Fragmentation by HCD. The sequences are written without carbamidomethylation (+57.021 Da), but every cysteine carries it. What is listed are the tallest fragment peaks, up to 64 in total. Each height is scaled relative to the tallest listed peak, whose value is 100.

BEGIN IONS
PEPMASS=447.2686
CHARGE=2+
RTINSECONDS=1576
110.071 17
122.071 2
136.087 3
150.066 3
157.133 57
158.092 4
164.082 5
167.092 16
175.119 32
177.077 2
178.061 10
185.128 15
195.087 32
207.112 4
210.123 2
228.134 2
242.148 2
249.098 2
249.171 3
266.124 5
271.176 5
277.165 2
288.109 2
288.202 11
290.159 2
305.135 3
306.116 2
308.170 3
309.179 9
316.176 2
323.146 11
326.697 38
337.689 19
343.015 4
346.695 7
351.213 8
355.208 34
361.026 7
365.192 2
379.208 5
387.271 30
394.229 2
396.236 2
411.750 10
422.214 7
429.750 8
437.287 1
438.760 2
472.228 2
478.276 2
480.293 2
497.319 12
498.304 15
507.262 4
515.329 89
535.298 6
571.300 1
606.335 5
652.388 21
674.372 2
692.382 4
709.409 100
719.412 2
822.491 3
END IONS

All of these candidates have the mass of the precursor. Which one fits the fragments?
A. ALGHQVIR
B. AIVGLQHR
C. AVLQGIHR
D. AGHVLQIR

A; ALGHQVIR.

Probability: 99%
Annotated peaks:
mz,ion
175.119,y1
288.202,y2
387.271,y3
515.329,y4
652.388,y5
326.697,y5(2+)
709.409,y6
355.208,y6(2+)
822.491,y7
411.750,y7(2+)
185.128,b2
242.148,b3
379.208,b4
507.262,b5
606.335,b6
719.412,b7
158.092,y1-17
271.176,y2-17
497.319,y4-18
498.304,y4-17
692.382,y6-17
346.695,y6-17(2+)
157.133,a2
351.213,a4
438.760,precursor-17(2+)
167.092,internal-GH-28
195.087,internal-GH
228.134,internal-QV
266.124,internal-HQ
308.170,internal-LGH
323.146,internal-GHQ
365.192,internal-HQV
422.214,internal-GHQV
478.276,internal-HQVI
110.071,imm(H)